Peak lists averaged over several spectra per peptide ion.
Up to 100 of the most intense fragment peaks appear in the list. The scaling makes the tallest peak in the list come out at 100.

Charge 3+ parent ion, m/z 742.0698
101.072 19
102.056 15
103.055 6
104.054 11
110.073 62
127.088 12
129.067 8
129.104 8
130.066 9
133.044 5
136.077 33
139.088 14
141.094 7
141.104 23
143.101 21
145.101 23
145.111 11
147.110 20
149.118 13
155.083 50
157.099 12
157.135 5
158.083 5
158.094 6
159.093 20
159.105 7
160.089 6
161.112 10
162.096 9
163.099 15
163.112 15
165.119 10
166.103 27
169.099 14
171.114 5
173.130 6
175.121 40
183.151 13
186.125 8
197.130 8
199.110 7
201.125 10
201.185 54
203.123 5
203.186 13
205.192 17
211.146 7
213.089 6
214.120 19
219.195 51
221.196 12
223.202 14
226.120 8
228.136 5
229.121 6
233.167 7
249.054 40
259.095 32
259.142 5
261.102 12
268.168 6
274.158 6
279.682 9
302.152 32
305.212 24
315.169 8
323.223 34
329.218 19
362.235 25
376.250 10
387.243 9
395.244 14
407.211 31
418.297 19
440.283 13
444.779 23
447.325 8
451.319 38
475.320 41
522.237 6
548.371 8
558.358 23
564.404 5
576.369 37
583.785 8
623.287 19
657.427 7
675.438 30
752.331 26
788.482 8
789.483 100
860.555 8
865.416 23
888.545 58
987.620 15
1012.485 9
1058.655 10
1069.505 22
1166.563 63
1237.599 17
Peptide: (+304.21)-GITVNVVAPGFIETDMTR
Match confidence: 0.99
Molecular formula: C91[13C]7H162N25[15N]O30S
Theoretical neutral mass: 2223.1876 Da
Explained intensity: 41%
Backbone bonds with an ion: 16 of 17
Peak labels:
- imm. E, 102.056
- imm. M, 104.054
- y1-17, 158.094
- y1, 175.121
- int APG, 226.120
- y2-17, 259.142
- int VAP, 268.168
- int PGF, 302.152
- tag ion, 305.212
- int TVN, 315.169
- b1, 362.235
- y3, 407.211
- a2, 447.325
- b2, 475.320
- y4, 522.237
- a3, 548.371
- b3-18, 558.358
- b3, 576.369
- y10^2, 583.785
- y5, 623.287
- b4-18, 657.427
- b4, 675.438
- y6, 752.331
- b5, 789.483
- a6, 860.555
- y7, 865.416
- b6, 888.545
- b7, 987.620
- y8, 1012.485
- b8, 1058.655
- y9, 1069.505
- y10, 1166.563
- y11, 1237.599

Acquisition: The analysed material came from Escherichia coli. Fragmentation was carried out by HCD.